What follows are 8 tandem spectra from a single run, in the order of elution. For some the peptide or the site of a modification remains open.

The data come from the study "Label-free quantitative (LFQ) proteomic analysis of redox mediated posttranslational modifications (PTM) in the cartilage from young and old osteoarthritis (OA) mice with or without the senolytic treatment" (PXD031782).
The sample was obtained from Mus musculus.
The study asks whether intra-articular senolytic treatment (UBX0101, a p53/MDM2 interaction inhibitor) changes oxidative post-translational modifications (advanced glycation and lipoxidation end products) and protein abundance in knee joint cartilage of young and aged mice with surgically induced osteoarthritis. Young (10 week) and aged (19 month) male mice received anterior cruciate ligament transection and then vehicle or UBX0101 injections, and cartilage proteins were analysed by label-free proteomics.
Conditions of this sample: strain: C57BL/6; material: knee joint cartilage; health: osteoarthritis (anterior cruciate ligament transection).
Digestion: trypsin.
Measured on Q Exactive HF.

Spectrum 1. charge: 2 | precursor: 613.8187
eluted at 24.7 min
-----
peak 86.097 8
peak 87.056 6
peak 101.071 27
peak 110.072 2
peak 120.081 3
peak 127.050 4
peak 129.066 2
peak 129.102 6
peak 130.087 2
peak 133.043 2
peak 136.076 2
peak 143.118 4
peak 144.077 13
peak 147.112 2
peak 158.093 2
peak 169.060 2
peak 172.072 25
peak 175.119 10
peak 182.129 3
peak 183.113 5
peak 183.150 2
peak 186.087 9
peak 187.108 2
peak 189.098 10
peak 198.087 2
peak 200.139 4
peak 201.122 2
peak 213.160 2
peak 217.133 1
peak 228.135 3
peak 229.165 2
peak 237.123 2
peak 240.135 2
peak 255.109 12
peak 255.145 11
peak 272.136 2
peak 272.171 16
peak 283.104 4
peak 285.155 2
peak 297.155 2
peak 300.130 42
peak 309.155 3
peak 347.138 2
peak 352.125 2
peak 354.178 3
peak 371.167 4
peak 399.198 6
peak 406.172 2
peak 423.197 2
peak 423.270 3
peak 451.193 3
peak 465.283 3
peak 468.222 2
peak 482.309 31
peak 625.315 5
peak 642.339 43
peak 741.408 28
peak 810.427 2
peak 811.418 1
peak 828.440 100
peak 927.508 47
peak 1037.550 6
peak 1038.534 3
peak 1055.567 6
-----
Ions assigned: 175.12 [y1]; 272.17 [y2]; 482.31 [y4]; 642.34 [y5]; 741.41 [y6]; 828.44 [y7]; 927.51 [y8]; 1055.57 [y9]; 172.07 [b2]; 300.13 [b3]; 399.20 [b4]; 158.09 [y1-NH3]; 255.15 [y2-NH3]; 465.28 [y4-NH3]; 625.32 [y5-NH3]; 810.43 [y7-H2O]; 811.42 [y7-NH3]; 1037.55 [y9-H2O]; 1038.53 [y9-NH3]; 283.10 [b3-NH3]; 468.22 [b5-H2O]; 87.06 [a1]; 144.08 [a2]; 272.14 [a3]; 186.09 [int(GQ)]; 187.11 [int(VS)]; 200.14 [int(QV-CO)]; 228.14 [int(QV)]; 285.16 [int(GQV)]; 347.14 [int(SVC(cam))]; 86.10 [imm L/I]; 101.07 [imm Q]; 133.04 [imm C(cam)]
Best hit: (cam)-GGQVSVC(cam)PLPR - more likely than not

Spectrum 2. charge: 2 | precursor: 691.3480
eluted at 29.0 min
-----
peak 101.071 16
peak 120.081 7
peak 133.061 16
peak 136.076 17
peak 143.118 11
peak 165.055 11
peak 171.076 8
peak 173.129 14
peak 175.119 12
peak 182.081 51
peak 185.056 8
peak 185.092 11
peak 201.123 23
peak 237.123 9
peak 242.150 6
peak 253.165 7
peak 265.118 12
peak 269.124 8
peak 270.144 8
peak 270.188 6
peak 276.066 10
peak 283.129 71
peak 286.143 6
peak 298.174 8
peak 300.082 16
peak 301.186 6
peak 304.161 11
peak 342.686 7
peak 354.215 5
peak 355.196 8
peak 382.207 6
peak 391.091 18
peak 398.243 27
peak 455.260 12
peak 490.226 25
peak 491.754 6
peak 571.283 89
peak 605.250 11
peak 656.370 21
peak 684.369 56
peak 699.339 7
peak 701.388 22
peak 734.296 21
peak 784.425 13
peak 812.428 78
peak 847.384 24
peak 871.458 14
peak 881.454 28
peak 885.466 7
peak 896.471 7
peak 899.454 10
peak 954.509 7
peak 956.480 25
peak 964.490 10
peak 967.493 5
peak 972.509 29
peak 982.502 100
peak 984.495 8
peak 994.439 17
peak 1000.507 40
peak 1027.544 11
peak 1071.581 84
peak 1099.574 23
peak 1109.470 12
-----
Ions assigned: 182.08 [y1]; 283.13 [y2]; 270.19 [b2]; 571.28 [b5]; 684.37 [b6]; 342.69 [b6++]; 812.43 [b7]; 899.45 [b8]; 1000.51 [b9]; 1099.57 [b10]; 265.12 [y2-H2O]; 253.17 [b2-NH3]; 382.21 [b3-NH3]; 881.45 [b8-H2O]; 982.50 [b9-H2O]; 491.75 [b9-H2O++]; 656.37 [a6]; 784.43 [a7]; 871.46 [a8]; 972.51 [a9]; 1071.58 [a10]; 173.13 [int(TV-CO)]; 201.12 [int(TV)]; 242.15 [int(IQ)]; 101.07 [imm Q]; 136.08 [imm Y]
Best hit: LREGDIQSTVTY - almost certain
Modified residues: none
Precursor mass error: -5.1 ppm

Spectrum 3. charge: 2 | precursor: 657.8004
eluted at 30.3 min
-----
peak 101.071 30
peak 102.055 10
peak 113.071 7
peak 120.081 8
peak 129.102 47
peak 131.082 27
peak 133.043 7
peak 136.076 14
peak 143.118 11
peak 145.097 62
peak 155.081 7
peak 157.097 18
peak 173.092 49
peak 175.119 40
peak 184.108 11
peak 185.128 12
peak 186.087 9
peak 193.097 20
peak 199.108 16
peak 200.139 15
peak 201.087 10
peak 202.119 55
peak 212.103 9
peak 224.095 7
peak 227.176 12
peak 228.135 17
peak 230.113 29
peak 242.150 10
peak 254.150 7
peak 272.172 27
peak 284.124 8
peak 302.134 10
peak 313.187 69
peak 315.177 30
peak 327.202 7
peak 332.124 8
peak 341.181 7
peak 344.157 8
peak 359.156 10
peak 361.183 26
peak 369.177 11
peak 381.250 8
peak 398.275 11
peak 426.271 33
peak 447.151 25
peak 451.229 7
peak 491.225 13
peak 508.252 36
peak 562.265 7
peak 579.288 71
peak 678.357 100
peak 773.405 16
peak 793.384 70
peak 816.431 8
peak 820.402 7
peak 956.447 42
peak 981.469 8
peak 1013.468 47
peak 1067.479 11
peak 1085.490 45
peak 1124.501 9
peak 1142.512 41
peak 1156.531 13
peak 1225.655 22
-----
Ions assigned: 175.12 [y1]; 361.18 [y3]; 508.25 [y4]; 579.29 [y5]; 678.36 [y6]; 793.38 [y7]; 956.45 [y8]; 1085.49 [y9]; 1156.53 [y10]; 230.11 [b2]; 359.16 [b3]; 344.16 [y3-NH3]; 491.23 [y4-NH3]; 562.27 [y5-NH3]; 1067.48 [y9-H2O]; 212.10 [b2-H2O]; 131.08 [a1]; 202.12 [a2]; 173.09 [int(AE-CO)]; 201.09 [int(AE)]; 102.06 [imm E]; 120.08 [imm F]; 136.08 [imm Y]
Best hit: (cam)-TAEYDVAFGER - more likely than not

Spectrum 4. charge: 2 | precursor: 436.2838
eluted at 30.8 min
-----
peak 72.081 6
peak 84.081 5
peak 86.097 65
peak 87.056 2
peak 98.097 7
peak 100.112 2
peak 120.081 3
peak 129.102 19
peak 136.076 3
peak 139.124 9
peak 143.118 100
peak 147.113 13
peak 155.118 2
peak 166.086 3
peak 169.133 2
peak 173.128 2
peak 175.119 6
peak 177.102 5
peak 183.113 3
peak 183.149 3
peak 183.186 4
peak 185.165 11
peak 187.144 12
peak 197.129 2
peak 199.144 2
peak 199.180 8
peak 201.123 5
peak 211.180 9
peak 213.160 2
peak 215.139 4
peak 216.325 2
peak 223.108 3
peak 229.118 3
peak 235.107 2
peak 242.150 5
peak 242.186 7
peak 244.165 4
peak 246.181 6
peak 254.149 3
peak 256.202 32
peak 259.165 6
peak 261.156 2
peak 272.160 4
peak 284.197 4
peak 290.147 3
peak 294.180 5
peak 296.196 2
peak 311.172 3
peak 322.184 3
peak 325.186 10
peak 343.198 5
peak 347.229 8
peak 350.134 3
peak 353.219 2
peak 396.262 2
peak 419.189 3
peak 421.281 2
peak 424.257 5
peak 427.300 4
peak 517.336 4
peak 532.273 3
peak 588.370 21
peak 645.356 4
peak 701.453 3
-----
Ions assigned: 147.11 [y1]; 246.18 [y2]; 347.23 [y3]; 517.34 [y5]; 588.37 [y6]; 701.45 [y7]; 284.20 [b2]; 129.10 [y1-H2O]; 143.12 [a1]; 256.20 [a2]; 173.13 [int(TV-CO)]; 183.11 [int(TV-H2O)]; 187.14 [int(IT-CO)]; 197.13 [int(IT-H2O)]; 201.12 [int(TV)]; 215.14 [int(IT)]; 242.15 [int(LAG)]; 254.15 [int(GIT-H2O)]; 272.16 [int(GIT)]; 343.20 [int(AGIT)]; 72.08 [imm V]; 84.08 [imm K-NH3]; 86.10 [imm L/I]
Best hit: (cam)-LLAGITVK - more likely than not

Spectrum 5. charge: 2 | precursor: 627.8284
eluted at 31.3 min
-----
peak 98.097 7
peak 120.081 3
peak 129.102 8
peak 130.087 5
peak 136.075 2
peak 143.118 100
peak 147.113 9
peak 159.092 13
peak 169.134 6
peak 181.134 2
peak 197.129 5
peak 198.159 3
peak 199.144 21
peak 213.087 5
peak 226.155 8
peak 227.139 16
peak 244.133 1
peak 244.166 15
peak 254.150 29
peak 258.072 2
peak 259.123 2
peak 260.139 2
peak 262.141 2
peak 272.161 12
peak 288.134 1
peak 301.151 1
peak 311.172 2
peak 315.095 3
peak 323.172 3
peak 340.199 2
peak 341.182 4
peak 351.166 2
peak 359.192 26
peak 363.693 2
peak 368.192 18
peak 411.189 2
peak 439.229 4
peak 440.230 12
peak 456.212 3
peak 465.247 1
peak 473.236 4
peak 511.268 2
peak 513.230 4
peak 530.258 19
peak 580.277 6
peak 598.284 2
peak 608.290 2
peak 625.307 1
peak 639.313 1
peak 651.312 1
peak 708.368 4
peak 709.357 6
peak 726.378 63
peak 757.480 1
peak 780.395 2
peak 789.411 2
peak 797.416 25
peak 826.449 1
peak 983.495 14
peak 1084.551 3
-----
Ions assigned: 147.11 [y1]; 262.14 [y2]; 359.19 [y3]; 473.24 [y4]; 530.26 [y5]; 726.38 [y7]; 363.69 [y7++]; 797.42 [y8]; 983.50 [y9]; 1084.55 [y10]; 272.16 [b2]; 129.10 [y1-H2O]; 130.09 [y1-NH3]; 341.18 [y3-H2O]; 456.21 [y4-NH3]; 513.23 [y5-NH3]; 708.37 [y7-H2O]; 709.36 [y7-NH3]; 780.40 [y8-NH3]; 254.15 [b2-H2O]; 440.23 [b3-H2O]; 511.27 [b4-H2O]; 143.12 [a1]; 244.17 [a2]; 169.13 [int(PV-CO)]; 197.13 [int(PV)]; 213.09 [int(PD)]; 260.14 [int(TW-CO)]; 288.13 [int(TW)]; 368.19 [int(PVGN)]; 465.25 [int(PVGNP)]; 580.28 [int(PVGNPD)]; 159.09 [imm W]
Best hit: (cam)-ITWAPVGNPDK - highly likely
Modified residues: carbamidomethylation on the N-terminus
Precursor mass error: +1.4 ppm
Organism: Mus musculus

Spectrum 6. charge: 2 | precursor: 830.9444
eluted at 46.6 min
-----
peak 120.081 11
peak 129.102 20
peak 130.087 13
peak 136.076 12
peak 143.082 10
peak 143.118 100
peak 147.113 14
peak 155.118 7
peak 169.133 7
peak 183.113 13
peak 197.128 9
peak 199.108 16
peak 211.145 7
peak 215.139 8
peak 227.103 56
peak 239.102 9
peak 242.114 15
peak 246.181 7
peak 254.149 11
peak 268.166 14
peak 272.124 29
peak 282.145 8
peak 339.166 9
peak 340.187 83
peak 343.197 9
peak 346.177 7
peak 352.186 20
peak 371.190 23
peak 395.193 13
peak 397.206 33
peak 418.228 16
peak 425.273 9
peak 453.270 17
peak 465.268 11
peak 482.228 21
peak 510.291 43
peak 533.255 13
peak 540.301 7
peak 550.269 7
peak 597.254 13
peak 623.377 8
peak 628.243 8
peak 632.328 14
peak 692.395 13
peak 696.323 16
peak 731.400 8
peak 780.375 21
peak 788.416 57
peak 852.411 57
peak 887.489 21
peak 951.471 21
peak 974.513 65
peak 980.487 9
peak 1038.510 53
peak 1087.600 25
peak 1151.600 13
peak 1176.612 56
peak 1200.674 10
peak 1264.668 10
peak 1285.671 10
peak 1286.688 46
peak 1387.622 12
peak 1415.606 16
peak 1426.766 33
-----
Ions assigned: 147.11 [y1]; 395.19 [y3]; 482.23 [y4]; 597.25 [y5]; 696.32 [y6]; 852.41 [y8]; 951.47 [y9]; 1038.51 [y10]; 1151.60 [y11]; 1264.67 [y12]; 268.17 [b2]; 397.21 [b3]; 510.29 [b4]; 623.38 [b5]; 129.10 [y1-H2O]; 130.09 [y1-NH3]; 418.23 [y4-CH4SO]; 533.26 [y5-CH4SO]; 632.33 [y6-CH4SO]; 788.42 [y8-CH4SO]; 974.51 [y10-CH4SO]; 1087.60 [y11-CH4SO]; 1200.67 [y12-CH4SO]; 692.40 [b6-H2O]; 143.12 [a1]; 340.19 [int(PEL)]; 343.20 [int(SVGV)]; 371.19 [int(GVVD)]; 453.27 [int(PELL)]; 540.30 [int(PELLS)]
Best hit: (cam)-IPELLSVGVVDSM(ox)TK - more likely than not

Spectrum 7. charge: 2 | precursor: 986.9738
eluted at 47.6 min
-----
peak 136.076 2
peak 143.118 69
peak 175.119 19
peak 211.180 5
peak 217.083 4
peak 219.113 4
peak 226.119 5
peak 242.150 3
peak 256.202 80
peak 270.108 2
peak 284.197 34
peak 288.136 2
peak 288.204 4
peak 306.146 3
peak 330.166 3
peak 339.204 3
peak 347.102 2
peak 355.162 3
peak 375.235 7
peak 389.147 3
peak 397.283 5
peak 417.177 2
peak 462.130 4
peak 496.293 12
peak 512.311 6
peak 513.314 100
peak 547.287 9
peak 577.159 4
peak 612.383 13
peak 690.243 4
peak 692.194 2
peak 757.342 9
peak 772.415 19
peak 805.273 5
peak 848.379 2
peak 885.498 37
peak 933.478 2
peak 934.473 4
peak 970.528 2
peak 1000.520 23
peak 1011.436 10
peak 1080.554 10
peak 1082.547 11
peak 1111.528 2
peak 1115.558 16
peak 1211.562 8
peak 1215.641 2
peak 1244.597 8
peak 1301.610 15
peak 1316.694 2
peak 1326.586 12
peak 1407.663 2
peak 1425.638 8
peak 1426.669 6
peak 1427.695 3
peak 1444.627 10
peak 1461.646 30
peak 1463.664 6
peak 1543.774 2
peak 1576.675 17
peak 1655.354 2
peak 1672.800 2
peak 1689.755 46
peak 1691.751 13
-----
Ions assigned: 175.12 [y1]; 288.20 [y2]; 513.31 [y4]; 612.38 [y5]; 772.42 [y6]; 885.50 [y7]; 1000.52 [y8]; 1115.56 [y9]; 1244.60 [y10]; 1301.61 [y11]; 1461.65 [y12]; 1576.68 [y13]; 1689.76 [y14]; 284.20 [b2]; 397.28 [b3]; 512.31 [b4]; 496.29 [y4-NH3]; 1444.63 [y12-NH3]; 143.12 [a1]; 256.20 [a2]; 226.12 [int(PQ)]; 242.15 [int(QL)]; 339.20 [int(PQL)]; 347.10 [int(C(cam)GE)]; 389.15 [int(LDC(cam))]; 462.13 [int(DC(cam)GE)]
Best hit: (cam)-IILDC(cam)GEDDLC(cam)VPQLR - more likely than not

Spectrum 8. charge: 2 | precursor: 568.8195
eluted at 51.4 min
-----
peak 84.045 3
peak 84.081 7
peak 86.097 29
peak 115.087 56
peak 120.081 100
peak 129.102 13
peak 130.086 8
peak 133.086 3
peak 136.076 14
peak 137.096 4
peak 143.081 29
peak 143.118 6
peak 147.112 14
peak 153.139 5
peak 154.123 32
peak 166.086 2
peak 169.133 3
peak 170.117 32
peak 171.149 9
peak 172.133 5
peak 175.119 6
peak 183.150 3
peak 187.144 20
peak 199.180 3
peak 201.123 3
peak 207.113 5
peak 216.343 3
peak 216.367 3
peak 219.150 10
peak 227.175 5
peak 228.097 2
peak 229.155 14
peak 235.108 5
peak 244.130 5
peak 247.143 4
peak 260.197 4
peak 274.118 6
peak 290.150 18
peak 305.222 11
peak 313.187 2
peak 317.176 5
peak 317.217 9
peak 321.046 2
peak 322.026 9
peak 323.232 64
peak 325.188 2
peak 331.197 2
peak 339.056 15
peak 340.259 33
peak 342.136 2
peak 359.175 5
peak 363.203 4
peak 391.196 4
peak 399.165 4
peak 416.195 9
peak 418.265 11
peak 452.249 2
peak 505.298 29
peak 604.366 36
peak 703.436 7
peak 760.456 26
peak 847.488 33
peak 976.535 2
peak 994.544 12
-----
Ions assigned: 147.11 [y1]; 260.20 [y2]; 317.22 [y3]; 418.27 [y4]; 505.30 [y5]; 604.37 [y6]; 703.44 [y7]; 760.46 [y8]; 847.49 [y9]; 143.08 [b1]; 290.15 [b2]; 129.10 [y1-H2O]; 130.09 [y1-NH3]; 359.18 [b3-H2O]; 416.20 [b4-H2O]; 115.09 [a1]; 207.11 [int(FS-CO)]; 235.11 [int(FS)]; 244.13 [int(SGV)]; 391.20 [int(FSGV)]; 84.08 [imm K-NH3]; 86.10 [imm L/I]; 120.08 [imm F]
Best hit: (carb)-VFSGVVSTGLK - highly likely
Modified residues: carbamylation on the N-terminus
Precursor mass error: +0.6 ppm
Organism: Mus musculus